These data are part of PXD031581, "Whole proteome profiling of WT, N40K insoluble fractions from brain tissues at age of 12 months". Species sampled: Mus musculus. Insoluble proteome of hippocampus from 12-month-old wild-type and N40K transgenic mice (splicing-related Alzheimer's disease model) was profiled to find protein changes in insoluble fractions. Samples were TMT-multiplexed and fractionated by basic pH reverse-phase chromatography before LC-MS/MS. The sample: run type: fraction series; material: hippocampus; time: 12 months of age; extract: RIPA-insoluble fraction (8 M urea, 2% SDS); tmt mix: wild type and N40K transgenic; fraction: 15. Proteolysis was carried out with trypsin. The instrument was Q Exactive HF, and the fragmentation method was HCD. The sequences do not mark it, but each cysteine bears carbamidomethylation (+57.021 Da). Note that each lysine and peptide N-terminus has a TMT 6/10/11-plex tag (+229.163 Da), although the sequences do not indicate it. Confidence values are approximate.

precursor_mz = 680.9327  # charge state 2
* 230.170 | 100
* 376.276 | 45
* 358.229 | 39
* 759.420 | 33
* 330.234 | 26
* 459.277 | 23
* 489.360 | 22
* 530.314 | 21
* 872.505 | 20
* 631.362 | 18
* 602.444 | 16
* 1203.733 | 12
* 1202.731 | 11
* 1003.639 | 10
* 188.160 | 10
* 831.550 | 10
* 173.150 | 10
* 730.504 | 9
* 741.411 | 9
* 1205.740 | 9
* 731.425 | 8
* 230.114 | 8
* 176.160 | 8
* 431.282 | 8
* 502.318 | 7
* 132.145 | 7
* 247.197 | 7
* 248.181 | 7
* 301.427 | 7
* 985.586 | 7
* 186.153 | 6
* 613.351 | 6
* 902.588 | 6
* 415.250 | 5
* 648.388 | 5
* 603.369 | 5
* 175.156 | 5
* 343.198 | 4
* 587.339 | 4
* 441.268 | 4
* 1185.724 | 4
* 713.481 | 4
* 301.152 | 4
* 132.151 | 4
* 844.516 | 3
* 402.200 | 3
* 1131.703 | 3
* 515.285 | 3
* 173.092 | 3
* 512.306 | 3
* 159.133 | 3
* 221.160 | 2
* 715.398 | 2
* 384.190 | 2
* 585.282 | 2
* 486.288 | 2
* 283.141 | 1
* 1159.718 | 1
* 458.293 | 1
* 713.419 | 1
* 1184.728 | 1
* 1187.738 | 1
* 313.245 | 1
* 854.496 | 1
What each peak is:
  376.276 y1
  489.360 y2
  602.444 y3
  730.504 y4
  831.550 y5
  902.588 y6
  1003.639 y7
  502.318 y7++
  358.229 b1
  459.277 b2
  530.314 b3
  631.362 b4
  759.420 b5
  872.505 b6
  985.586 b7
  713.481 y4-NH3
  441.268 b2-H2O
  512.306 b3-H2O
  613.351 b4-H2O
  741.411 b5-H2O
  854.496 b6-H2O
  330.234 a1
  431.282 a2
  603.369 a4
  731.425 a5
  173.092 int(TA)
  230.114 int(TQ)
  283.141 int(ATQ-H2O)
  301.152 int(ATQ)
  343.198 int(TQL)
  402.200 int(TATQ)
  230.170 tag ion
Sequences that fit:
1. QTATQLLK (prob. 99%)
Formula: C55[13C]8H111N13[15N]2O17
Calculated mass: 1359.8491 Da
Matched intensity: 76%
Protein: Large ribosomal subunit protein eL8 (Rpl7a, P12970)
Species: Mus musculus
Order not fixed by the main ion series: none